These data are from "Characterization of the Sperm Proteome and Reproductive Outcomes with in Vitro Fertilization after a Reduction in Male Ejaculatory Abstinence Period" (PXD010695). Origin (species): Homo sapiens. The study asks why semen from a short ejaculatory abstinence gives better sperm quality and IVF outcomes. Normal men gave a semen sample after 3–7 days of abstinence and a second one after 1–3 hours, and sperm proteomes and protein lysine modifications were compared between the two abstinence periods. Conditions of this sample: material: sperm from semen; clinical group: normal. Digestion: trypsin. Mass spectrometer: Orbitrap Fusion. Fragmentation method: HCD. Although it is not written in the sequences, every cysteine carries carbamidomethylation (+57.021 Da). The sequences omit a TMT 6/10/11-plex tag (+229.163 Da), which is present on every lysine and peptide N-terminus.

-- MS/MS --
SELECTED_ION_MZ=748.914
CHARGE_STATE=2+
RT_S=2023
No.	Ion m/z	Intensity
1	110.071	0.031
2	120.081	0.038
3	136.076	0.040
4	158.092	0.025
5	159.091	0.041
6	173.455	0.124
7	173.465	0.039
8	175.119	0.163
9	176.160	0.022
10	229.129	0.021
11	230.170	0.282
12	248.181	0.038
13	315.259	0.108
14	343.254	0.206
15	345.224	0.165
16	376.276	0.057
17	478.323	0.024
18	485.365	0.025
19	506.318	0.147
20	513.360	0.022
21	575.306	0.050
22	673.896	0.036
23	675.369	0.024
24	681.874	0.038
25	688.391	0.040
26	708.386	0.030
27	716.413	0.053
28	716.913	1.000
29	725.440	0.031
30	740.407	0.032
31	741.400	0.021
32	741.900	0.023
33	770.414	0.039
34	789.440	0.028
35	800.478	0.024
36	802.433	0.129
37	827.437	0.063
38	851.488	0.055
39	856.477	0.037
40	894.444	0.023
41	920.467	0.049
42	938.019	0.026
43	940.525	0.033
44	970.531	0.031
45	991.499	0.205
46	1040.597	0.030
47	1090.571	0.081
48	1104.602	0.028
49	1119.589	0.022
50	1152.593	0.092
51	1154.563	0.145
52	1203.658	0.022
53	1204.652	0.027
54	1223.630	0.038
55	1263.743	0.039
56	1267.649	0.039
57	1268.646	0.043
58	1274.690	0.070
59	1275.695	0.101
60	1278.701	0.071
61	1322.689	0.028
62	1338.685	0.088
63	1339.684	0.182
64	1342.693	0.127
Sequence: LGLM(ox)EMIAFAR, probability 80%
Precursor neutral mass: 1495.813 Da
Peaks accounted for:
  716.913 precursor-CH4SO++
  230.170 whole tag
  343.254 b1
  175.119 y1
  1154.563 y10
  315.259 a1
  1090.571 y10-CH4SO
  920.467 b6
  120.081 imm(F)
  856.477 b6-CH4SO
  740.407 precursor-NH3++
  725.440 b5-CH4SO
  1040.597 b8-CH4SO
  708.386 y6
  1322.689 b10
  789.440 b5
  1104.602 b8
  158.092 y1-NH3
  485.365 a3
  513.360 b3
  229.129 y2-NH3
Further peaks fit a co-eluting peptide: LYPFTWDAVR (2+), giving y3 345.224, b2 506.318, b5 851.488, y7 894.444, y8 991.499, b7 1152.593, b8 1223.630